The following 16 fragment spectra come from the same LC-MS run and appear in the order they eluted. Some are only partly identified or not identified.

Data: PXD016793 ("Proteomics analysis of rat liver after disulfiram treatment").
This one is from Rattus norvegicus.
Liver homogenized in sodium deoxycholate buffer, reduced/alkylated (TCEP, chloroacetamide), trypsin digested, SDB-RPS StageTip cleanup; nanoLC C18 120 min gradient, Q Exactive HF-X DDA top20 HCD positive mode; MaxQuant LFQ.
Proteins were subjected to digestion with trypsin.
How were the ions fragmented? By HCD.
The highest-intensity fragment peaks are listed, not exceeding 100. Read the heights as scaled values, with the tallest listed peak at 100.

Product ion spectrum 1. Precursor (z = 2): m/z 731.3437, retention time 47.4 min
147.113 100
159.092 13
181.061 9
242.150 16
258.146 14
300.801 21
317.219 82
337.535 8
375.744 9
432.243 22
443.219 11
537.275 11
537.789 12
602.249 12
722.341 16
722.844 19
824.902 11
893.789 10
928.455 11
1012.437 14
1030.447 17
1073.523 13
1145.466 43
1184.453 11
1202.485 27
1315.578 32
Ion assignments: none made
Interpretation: unknown

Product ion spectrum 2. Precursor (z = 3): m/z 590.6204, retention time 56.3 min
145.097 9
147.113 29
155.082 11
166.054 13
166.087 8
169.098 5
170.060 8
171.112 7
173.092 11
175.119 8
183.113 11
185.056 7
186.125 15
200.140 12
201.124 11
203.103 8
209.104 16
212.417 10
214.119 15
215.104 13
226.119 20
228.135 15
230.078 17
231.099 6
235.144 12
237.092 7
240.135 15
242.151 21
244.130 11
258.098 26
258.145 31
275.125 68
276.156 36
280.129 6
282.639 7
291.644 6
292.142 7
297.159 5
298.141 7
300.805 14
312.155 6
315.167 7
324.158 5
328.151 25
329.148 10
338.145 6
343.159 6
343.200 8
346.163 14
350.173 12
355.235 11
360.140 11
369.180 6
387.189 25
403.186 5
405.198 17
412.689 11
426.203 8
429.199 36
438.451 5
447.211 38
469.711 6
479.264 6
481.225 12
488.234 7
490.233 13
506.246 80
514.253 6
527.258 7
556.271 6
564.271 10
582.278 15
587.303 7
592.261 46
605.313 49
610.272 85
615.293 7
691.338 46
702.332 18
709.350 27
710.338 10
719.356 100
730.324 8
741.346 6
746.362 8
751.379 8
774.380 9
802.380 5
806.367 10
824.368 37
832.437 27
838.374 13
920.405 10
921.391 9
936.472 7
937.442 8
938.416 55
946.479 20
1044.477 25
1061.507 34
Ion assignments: y1 +K 147.113, y2 +E 276.156, y3 +E 405.198, y3 2+ 203.103, y4 +T 506.246, y5 +V 605.313, y6 +N 719.356, y7 +L 832.437, y8 +N 946.479, y9 +N(+0.98) 1061.507, b2 +HH 275.125, b3 +A 346.163, b4 +T 447.211, b5 +Y 610.272, b6 +V 709.350, b7 +N(+0.98) 824.368, b7 2+ 412.689, b8 +N 938.416, b8 2+ 469.711, y2-H2O 258.145, y3-H2O 387.189, y4-H2O 488.234, y5-H2O 587.303, y6-NH3 702.332, y9-NH3 1044.477, b3-H2O 328.151, b4-H2O 429.199, b4-H2O 2+ 215.104, b5-H2O 592.261, b6-H2O 691.338, b7-H2O 806.367, b8-H2O 920.405, b8-NH3 921.391, a5 582.278, internal AT-CO 145.097, internal AT-H2O 155.082, internal AT 173.092, internal VT-H2O 183.113, internal NV-CO 186.125, internal NL-CO 200.140, internal VT 201.124, internal HA 209.104, internal NV 214.119, internal NL 228.135, internal N(+0.98)N 230.078, internal TE 231.099, internal NVT 315.167, internal VN(+0.98)N 329.148, internal N(+0.98)NL 343.159, internal TEE 360.140
Interpretation: HHATYVN(+0.98)NLNVTEEK
Confidence: high, 99%

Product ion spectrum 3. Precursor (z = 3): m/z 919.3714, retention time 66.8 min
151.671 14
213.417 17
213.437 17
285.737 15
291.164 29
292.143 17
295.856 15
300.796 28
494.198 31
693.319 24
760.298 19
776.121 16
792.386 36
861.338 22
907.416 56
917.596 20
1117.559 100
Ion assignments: y3 +GSK 291.164, y6 +C(+57.02)EI 693.319, y7 +V 792.386, y8 +D 907.416, y10 +PI 1117.559, b3 +PGH 292.143, b5 +SD 494.198, b7 +EH 760.298, b8 +T 861.338
Interpretation: PGHSDEHTGC(+57.02)C(+57.02)GDNDPIDVC(+57.02)EIGSK
Confidence: fairly high, 90%

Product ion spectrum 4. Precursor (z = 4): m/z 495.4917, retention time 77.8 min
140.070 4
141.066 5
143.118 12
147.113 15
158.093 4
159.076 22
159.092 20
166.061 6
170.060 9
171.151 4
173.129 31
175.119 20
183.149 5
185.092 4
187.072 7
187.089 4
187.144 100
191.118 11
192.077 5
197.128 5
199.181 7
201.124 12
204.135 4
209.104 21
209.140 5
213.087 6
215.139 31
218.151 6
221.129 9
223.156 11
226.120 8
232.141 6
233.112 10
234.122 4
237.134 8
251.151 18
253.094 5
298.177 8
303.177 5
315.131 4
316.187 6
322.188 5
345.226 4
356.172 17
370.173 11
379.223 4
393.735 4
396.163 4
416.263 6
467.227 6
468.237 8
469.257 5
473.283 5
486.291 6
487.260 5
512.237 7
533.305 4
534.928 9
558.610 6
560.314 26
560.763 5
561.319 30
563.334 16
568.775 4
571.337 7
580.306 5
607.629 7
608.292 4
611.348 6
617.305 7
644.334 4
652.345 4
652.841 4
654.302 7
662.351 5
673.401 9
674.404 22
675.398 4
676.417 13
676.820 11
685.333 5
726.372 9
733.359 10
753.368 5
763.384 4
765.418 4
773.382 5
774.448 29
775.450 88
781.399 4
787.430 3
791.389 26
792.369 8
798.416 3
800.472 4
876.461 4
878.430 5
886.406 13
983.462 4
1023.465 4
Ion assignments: y2 +VD 233.112, y3 +H 370.173, y5 +KL 611.348, y6 +D 726.372, y7 +C(+57.02) 886.406, y8 +H 1023.465, y8 2+ 512.237, y9 2+ +L 568.775, y11 2+ +SE 676.820, y12 2+ +L 733.359, y13 3+ +H 534.928, y14 3+ +A 558.610, y15 3+ +F 607.629, b2 +GT 159.076, b2-H2O 141.066
Interpretation: GTFAHLSELHC(+57.02)DKLHVD
Confidence: fairly high, 90%

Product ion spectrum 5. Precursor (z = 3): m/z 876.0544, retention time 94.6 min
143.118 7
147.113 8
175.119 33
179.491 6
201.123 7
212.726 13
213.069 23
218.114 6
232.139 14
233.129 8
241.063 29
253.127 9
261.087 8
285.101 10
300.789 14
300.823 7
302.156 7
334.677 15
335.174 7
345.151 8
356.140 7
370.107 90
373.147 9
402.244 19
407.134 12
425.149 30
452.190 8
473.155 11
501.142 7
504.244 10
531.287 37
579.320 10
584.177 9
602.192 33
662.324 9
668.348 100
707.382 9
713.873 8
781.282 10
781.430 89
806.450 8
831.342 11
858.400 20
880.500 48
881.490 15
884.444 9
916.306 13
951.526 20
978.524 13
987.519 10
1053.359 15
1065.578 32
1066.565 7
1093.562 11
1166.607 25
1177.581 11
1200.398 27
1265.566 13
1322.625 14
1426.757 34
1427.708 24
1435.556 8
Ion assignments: y1 +R 175.119, y3 +VQ 402.244, y4 +E 531.287, y5 +H 668.348, y5 2+ 334.677, y6 +I 781.430, y7 +V 880.500, y8 +A 951.526, y9 +N 1065.578, y10 +T 1166.607, y12 +PY 1426.757, y12 2+ 713.873, b2 +C(+39.99)P 241.063, b3 +E 370.107, b4 +M 501.142, b5 +T 602.192, b8 +DQA 916.306, b9 +H 1053.359, b10 +M(+15.99) 1200.398, b13 2+ +PYT 781.282, b5-H2O 584.177, a2 213.069, internal EM 261.087, internal HM(+15.99) 285.101, internal AHM(+15.99) 356.140, internal DQAH 452.190
Interpretation: C(+39.99)PEMTDQAHM(+15.99)PYTNAVIHEVQR
Confidence: medium, 70%

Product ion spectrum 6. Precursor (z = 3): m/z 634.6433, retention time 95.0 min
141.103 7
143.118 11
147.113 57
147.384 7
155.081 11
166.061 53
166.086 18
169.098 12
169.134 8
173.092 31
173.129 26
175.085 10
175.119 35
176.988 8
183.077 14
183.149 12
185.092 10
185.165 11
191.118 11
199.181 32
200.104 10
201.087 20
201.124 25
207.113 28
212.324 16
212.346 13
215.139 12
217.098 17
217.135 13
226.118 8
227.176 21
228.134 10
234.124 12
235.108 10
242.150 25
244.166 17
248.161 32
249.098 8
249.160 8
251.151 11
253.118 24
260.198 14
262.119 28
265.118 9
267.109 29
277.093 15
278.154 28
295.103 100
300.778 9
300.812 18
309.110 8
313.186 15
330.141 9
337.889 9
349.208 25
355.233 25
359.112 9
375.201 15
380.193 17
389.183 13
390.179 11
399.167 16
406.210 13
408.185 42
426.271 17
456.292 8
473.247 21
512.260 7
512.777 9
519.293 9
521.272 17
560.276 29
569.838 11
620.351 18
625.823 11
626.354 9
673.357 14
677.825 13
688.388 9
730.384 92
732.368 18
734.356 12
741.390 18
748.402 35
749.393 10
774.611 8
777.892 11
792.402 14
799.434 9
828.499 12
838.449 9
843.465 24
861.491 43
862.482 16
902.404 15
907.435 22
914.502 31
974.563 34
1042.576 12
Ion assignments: y1 +K 147.113, y2 +T 248.161, y3 +T 349.208, y6 +GTI 620.351, y8 +GD 792.402, y9 +D 907.435, y12 2+ +FDK(+57.02) 677.825, y14 2+ +SL 777.892, b2 +EA 201.087, b2-H2O 183.077, b3-H2O 330.141, a2 173.092
Interpretation: EAFSLFDK(+57.02)DGDGTITTK
Confidence: very low, 35%

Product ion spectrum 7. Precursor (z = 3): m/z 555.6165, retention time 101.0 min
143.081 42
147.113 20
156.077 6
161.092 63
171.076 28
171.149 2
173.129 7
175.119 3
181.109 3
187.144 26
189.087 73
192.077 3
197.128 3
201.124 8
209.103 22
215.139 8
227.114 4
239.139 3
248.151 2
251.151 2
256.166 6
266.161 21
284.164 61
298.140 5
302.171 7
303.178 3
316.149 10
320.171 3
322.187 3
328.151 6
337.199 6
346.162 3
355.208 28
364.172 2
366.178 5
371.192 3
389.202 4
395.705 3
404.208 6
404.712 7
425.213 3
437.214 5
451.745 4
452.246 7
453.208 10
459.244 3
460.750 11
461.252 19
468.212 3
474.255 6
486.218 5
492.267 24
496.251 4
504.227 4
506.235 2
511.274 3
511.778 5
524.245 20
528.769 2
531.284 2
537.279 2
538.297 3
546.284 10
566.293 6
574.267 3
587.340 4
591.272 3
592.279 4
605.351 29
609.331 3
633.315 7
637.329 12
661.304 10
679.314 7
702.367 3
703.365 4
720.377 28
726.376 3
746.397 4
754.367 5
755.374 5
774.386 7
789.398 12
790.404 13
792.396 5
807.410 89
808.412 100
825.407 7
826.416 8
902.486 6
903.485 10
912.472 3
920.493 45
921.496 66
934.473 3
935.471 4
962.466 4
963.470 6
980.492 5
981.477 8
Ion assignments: y1 +K 147.113, y5 531.284, y8 +GTT 790.404, y8 2+ 395.705, y9 2+ +D 453.208, y15 2+ 754.367, b2 +RY 320.171, b4 +GP 474.255, b5 +L 587.340, y3-H2O 355.208, b2-H2O 302.171, b13-H2O 2+ 637.329
Interpretation: RYGPLTADGTTASEPK via the M+1 peak
Confidence: very low, 25%

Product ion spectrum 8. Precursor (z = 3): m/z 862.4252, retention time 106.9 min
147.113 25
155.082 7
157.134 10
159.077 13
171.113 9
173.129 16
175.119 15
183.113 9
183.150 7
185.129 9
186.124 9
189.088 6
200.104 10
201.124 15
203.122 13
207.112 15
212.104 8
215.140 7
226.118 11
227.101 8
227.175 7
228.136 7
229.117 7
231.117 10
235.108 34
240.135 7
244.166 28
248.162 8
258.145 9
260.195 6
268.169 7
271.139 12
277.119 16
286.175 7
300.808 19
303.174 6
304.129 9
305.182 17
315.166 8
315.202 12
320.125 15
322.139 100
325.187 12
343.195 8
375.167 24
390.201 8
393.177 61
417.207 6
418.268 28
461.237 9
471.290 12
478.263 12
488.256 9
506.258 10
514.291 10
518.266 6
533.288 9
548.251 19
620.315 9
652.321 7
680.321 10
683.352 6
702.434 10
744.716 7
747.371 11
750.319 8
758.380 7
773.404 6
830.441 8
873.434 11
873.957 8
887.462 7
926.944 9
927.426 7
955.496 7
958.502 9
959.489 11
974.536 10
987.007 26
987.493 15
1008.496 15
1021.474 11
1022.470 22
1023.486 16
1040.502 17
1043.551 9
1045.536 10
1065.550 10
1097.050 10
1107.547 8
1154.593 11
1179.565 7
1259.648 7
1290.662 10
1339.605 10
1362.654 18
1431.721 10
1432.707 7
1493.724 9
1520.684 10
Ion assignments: y1 +K 147.113, y2 +T 248.162, y3 +G 305.182, y4 +L 418.268, y5 +D 533.288, y6 +M(+15.99) 680.321, y9 +ETL 1023.486, y17 2+ 926.944, y20 2+ +GGL 1040.502, y21 2+ +L 1097.050, b2 +SA 159.077, b3 +Y 322.139, b4 +A 393.177, b5 +L 506.258, b7 +GG 620.315, y4-NH3 2+ 201.124, y5-H2O 2+ 258.145, y13-H2O 1520.684, b3-H2O 304.129, b4-H2O 375.167, b5-H2O 488.256, a5 478.263, internal LGG 228.136, internal GLGS 315.166
Interpretation: SAYALGGLGSGIC(+57.02)P(+15.99)NKETLM(+15.99)DLGTK
Confidence: medium, 65%

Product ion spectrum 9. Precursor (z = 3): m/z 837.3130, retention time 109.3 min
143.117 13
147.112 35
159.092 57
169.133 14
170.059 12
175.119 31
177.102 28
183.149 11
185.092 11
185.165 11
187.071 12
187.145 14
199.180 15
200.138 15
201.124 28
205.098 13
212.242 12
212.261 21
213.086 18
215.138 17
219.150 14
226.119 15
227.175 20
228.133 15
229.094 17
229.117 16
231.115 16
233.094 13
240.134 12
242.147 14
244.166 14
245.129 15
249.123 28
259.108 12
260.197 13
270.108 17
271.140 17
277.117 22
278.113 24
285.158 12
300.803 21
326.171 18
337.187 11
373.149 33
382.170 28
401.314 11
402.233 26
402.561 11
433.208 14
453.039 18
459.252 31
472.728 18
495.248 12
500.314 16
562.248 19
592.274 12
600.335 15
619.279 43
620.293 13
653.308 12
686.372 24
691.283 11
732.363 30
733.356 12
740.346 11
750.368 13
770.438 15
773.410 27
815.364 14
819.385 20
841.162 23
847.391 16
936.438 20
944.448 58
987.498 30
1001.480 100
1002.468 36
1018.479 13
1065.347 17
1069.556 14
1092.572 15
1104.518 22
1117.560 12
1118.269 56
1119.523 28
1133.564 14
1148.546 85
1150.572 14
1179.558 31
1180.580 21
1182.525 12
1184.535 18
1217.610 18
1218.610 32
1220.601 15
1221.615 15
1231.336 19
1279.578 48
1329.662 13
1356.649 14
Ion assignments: y1 +K 147.112, y4 +PGT 402.233, y5 +G 459.252, y6 +C(+57.02) 619.279, y7 +I 732.363, y8 +D 847.391, y9 +P 944.448, y9 2+ 472.728, y10 +G 1001.480, y11 +F 1148.546, y12 +M 1279.578, b3 +D(+52.91)M(+15.99)H 453.039, b7 841.162, b9 +YN 1118.269, b10 +I 1231.336, internal GPD 270.108, internal PDI 326.171
Interpretation: DM(+15.99)HGDSEYNIMFGPDIC(+57.02)GPGTK with an iron(III) ion in place of three protons (+52.911 Da); the site is not settled
Confidence: fairly high, 85%

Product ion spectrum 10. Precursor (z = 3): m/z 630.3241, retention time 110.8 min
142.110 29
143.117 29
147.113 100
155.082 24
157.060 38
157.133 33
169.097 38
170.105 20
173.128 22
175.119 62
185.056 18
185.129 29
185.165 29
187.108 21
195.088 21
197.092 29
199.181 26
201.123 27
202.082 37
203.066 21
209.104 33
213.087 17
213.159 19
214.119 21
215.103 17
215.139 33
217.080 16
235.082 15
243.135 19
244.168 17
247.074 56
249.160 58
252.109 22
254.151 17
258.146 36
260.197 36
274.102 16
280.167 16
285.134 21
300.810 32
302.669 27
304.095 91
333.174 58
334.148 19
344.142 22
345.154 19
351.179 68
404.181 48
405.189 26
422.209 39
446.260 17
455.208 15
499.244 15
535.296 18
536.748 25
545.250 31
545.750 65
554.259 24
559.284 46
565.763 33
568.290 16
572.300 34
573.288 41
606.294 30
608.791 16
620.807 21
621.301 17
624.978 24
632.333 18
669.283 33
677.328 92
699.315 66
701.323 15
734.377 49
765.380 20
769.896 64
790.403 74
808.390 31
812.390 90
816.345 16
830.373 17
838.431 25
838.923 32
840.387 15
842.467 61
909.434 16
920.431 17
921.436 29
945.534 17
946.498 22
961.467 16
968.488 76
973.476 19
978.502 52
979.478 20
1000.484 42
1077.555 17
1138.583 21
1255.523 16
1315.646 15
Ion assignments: none made
Interpretation: unknown

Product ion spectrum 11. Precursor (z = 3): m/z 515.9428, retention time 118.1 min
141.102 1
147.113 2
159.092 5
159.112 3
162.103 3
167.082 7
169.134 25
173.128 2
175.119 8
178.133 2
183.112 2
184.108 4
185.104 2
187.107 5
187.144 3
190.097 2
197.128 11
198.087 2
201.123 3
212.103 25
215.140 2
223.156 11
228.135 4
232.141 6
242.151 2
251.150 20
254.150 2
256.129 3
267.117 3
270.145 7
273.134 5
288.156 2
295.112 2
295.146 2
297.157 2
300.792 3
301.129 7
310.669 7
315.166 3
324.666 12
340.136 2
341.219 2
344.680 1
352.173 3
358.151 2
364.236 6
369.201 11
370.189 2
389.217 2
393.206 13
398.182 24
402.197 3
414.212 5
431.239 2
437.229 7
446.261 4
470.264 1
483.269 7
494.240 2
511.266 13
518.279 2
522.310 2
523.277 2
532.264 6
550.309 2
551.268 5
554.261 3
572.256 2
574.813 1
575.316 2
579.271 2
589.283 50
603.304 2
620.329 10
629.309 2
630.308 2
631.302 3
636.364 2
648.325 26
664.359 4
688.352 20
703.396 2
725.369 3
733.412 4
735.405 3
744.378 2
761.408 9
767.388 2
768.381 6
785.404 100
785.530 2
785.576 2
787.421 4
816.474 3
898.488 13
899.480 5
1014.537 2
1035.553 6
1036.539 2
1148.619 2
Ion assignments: y1 +R 175.119, y2 +G 232.141, y3 +H 369.201, y3 2+ 185.104, y4 +Y 532.264, y5 +G 589.283, y5 2+ 295.146, y6 +V 688.352, y6 2+ 344.680, y7 +P 785.404, y7 2+ 393.206, y8 +L 898.488, y9 +H 1035.553, y9 2+ 518.279, b2 +PN 212.103, b3 +W 398.182, b4 +L 511.266, b5 +H 648.325, b5 2+ 324.666, b6 +L 761.408, y3-NH3 352.173, y5-NH3 572.256, y7-NH3 768.381, b4-NH3 494.240, b5-NH3 631.302, b6-NH3 744.378, b8-H2O 2+ 470.264, a2 184.108, a3 370.189, a4 483.269, a5 620.329, a6 733.412, internal PV-CO 169.134, internal PV 197.128, internal LH-CO 223.156, internal LH 251.150, internal PVG 254.150, internal NW-CO 273.134, internal NW 301.129, internal GYH 358.151, internal LHL 364.236, internal NWL 414.212, internal WLH 437.229, internal WLHL 550.309, internal NWLH 551.268, imm. W 159.092
Interpretation: PNWLHLPVGYHGR
Confidence: high, 99%

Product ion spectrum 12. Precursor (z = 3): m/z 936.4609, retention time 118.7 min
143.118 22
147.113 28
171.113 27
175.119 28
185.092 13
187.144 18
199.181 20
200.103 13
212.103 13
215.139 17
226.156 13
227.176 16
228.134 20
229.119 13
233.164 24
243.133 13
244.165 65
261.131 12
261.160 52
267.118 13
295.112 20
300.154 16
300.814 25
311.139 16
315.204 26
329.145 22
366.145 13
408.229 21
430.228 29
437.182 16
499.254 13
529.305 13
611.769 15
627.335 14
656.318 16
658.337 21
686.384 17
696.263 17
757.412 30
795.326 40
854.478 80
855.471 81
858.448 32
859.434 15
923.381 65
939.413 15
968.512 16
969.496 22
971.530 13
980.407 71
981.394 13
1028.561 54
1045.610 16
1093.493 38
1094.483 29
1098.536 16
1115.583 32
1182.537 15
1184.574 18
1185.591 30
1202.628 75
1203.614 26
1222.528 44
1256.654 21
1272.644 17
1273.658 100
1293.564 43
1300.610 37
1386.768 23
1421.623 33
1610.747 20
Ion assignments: y1 +K 147.113, y2 +P 244.165, y3 +A 315.204, y4 +D 430.228, y5 +V 529.305, y6 +E 658.337, y7 +V 757.412, y8 +T 858.448, y9 +L 971.530, y10 +G 1028.561, y11 +S 1115.583, y12 +S 1202.628, y13 +A 1273.658, y14 +I 1386.768, y23 2+ 1185.591, b5 696.263, b6 +V 795.326, b7 +Q 923.381, b8 +G 980.407, b9 +L 1093.493, b10 +E 1222.528, b10 2+ 611.769, b11 +A 1293.564, b12 +Q 1421.623, y2-H2O 226.156, y13-NH3 1256.654, internal GL-CO 143.118, internal GL 171.113, internal LT-CO 187.144, internal AQ 200.103, internal LT 215.139, internal VQ 228.134, internal EV 229.119, internal LE 243.133, internal GLE 300.154, internal EAQ 329.145
Interpretation: NH(+57.02)EEEVQGLEAQIASSGLTVEVDAPK
Confidence: low, 50%
Alternatives: (+57.02)-NHEEEVQGLEAQIASSGLTVEVDAPK, very low, 10%
These differ only in where the modification sits.

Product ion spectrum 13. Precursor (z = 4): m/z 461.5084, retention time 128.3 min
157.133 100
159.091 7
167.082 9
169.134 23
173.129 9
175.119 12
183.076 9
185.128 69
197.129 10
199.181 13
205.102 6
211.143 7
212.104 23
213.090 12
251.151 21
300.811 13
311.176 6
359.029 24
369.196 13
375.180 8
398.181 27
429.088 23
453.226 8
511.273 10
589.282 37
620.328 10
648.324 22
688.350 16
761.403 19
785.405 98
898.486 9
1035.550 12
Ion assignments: y1 +R 175.119, y3 +HG 369.196, y5 +GY 589.282, y6 +V 688.350, y7 +P 785.405, y8 +L 898.486, y9 +H 1035.550, b2 +AL 185.128, a2 157.133, internal PV-CO 169.134, internal PV 197.129, internal LP 211.143, internal PN 212.104, internal LH 251.151, internal PNW 398.181, internal PNWLH 648.324, internal PNWLHL 761.403, imm. W 159.091
Interpretation: ALLPNWLHLPVGYHGR
Confidence: high, 99%

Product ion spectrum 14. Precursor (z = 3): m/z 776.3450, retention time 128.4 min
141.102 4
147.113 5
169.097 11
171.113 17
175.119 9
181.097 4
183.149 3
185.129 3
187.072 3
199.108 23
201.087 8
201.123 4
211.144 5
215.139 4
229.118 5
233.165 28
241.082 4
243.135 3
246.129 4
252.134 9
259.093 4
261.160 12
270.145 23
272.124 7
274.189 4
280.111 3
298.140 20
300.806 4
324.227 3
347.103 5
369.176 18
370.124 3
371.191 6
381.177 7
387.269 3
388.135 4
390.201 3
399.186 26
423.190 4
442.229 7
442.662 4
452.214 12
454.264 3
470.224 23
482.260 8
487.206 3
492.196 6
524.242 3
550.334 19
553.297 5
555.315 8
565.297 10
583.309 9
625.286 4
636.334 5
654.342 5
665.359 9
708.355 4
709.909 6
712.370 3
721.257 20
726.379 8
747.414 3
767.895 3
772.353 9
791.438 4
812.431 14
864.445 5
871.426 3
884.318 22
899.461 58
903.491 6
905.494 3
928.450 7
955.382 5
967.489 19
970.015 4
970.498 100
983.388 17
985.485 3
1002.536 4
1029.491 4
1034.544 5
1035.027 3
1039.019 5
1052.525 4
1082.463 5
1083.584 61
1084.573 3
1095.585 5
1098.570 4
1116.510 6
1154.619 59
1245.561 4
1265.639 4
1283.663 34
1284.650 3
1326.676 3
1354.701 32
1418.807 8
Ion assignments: y1 +K 147.113, y3 +M(+15.99)E 423.190, y4 +T 524.242, y5 +T 625.286, y6 +F 772.353, y7 +V 871.426, y8 +G 928.450, y9 +T 1029.491, y10 +S 1116.510, y11 +E 1245.561, y6-CH4SO 708.355, y8-CH4SO 864.445, y10-CH4SO 1052.525
Interpretation: WGDAGAEYVMESTGVFTTM(+15.99)EK via the M+2 peak
Confidence: fairly high, 90%

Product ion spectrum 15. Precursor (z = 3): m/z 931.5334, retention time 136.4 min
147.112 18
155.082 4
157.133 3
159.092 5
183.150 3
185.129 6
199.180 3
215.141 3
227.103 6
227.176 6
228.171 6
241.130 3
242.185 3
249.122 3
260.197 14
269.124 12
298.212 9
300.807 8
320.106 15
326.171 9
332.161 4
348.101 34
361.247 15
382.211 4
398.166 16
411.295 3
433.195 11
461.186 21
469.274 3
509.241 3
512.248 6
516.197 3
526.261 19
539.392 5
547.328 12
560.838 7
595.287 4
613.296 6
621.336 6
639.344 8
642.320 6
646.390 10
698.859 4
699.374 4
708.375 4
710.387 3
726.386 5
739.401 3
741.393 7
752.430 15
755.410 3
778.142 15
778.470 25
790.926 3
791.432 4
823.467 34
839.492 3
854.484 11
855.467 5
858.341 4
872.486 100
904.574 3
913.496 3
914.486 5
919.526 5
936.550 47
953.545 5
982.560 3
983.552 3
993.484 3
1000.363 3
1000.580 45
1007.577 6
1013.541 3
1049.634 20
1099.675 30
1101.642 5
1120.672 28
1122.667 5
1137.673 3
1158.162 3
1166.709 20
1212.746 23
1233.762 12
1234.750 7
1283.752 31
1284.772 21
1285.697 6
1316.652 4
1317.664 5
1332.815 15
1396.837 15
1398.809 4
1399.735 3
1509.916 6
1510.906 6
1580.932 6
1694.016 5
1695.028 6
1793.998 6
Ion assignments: y1 +K 147.112, y2 +L 260.197, y3 +T 361.247, y4 +W 547.328, y5 +V 646.390, y7 +PE 872.486, y8 +K 1000.580, y10 +LV 1212.746, y11 +A 1283.752, y12 +L 1396.837, y13 +L 1509.916, y21 2+ 1166.709, b3 +C(+39.99)GF 348.101, b4 +L 461.186, b8 858.341, b12 2+ 642.320, b13 2+ +L 698.859, b14 2+ +L 755.410, b15 2+ +A 790.926, y2-H2O 242.185, y7-H2O 854.484, y7-NH3 855.467, y8-H2O 982.560, y8-NH3 983.552, a3 320.106, internal PG 155.082, internal LA-CO 157.133, internal LA 185.129, internal LL-CO 199.180, internal PE 227.103, internal LL 227.176, internal VK 228.171, internal PGN 269.124, internal LLA 298.212, internal PEV 326.171, internal LPGN 382.211, internal PGNE 398.166, internal LLAL 411.295, internal PEVW 512.248, internal PGNEK 526.261, internal PEVWT 613.296, internal PGNEKL 639.344, imm. W 159.092, b15 2+ isotope 791.432
Interpretation: C(+39.99)GFLPGNEKLLALLALVKPEVWTLK
Confidence: medium, 70%

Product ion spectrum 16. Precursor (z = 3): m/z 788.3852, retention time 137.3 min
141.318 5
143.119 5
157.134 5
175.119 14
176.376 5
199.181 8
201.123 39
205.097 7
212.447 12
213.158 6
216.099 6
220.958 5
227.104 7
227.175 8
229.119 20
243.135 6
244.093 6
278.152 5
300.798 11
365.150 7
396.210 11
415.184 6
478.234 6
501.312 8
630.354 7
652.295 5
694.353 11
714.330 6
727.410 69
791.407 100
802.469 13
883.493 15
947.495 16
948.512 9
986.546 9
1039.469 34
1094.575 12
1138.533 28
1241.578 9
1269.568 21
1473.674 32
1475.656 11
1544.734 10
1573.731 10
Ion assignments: y1 +R 175.119, y6 694.353, y7 +P 791.407, y7 2+ 396.210, y9 +GV 947.495, y10 +F 1094.575, b2 +DL 229.119, b9 1039.469, b10 +V 1138.533, b11 +M 1269.568, b13 +FG 1473.674, y6-CH4SO 630.354, y7-CH4SO 727.410, y9-CH4SO 883.493, a2 201.123, a11 1241.578, internal FG 205.097, internal LV 213.158
Interpretation: DLFQDLVADVMFGVPSVM(+15.99)VSR and a sodium ion in place of a proton (+21.982 Da), position not fixed by the fragments
Confidence: low, 40%